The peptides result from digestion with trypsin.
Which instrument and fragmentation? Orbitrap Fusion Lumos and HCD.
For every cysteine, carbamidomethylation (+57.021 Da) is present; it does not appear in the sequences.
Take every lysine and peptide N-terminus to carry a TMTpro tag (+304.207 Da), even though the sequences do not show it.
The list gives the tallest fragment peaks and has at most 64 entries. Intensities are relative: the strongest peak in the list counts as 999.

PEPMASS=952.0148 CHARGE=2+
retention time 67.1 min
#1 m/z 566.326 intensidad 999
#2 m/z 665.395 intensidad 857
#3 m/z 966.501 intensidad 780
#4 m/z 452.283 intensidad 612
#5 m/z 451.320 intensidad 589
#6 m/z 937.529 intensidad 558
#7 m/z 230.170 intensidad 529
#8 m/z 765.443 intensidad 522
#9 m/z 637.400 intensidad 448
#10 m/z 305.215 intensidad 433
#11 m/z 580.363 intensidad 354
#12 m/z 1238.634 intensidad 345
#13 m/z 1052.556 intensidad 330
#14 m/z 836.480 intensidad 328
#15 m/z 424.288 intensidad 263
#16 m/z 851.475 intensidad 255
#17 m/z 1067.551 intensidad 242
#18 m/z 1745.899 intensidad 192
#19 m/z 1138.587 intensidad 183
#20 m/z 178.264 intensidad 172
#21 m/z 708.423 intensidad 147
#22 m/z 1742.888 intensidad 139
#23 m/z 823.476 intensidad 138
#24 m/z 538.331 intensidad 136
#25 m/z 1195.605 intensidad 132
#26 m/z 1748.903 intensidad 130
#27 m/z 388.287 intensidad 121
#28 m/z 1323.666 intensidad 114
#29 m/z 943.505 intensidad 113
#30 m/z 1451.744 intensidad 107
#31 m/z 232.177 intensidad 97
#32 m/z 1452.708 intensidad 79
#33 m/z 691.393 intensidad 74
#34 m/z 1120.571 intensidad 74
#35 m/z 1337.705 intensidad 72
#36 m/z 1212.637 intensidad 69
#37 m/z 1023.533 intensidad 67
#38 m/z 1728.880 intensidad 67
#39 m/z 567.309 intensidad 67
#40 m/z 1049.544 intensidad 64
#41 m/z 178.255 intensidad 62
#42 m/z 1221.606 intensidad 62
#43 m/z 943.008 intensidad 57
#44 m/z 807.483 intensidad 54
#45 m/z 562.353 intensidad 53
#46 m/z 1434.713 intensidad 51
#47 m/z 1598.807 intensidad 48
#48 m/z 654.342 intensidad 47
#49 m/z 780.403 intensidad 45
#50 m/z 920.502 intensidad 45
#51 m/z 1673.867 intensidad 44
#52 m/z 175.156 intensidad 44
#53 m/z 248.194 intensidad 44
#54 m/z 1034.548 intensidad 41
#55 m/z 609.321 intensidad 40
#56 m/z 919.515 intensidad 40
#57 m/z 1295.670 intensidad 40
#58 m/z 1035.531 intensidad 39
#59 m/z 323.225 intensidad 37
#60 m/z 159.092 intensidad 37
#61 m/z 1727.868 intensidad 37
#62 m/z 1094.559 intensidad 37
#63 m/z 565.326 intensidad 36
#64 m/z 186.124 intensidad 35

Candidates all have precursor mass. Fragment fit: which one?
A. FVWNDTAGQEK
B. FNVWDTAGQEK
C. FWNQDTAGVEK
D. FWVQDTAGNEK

Which one? B, FNVWDTAGQEK. Per candidate, the matched b and y ions number 16 for A, 20 for B, 7 for C and 6 for D.

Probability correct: 99%
Fragment ions:
m/z 159.092: imm(W)
m/z 305.215: tag ion
m/z 424.288: a1
m/z 451.320: y1
m/z 452.283: b1
m/z 538.331: a2
m/z 562.353: y2-H2O
m/z 566.326: b2
m/z 580.363: y2
m/z 637.400: a3
m/z 665.395: b3
m/z 691.393: y3-NH3
m/z 708.423: y3
m/z 765.443: y4
m/z 823.476: a4
m/z 836.480: y5
m/z 851.475: b4
m/z 919.515: y6-H2O
m/z 920.502: y6-NH3
m/z 937.529: y6
m/z 943.008: precursor-H2O++
m/z 943.505: precursor-NH3++
m/z 966.501: b5
m/z 1034.548: y7-H2O
m/z 1035.531: y7-NH3
m/z 1049.544: b6-H2O
m/z 1052.556: y7
m/z 1067.551: b6
m/z 1120.571: b7-H2O
m/z 1138.587: b7
m/z 1195.605: b8
m/z 1221.606: y8-NH3
m/z 1238.634: y8
m/z 1295.670: a9
m/z 1323.666: b9
m/z 1337.705: y9
m/z 1451.744: y10
m/z 1452.708: b10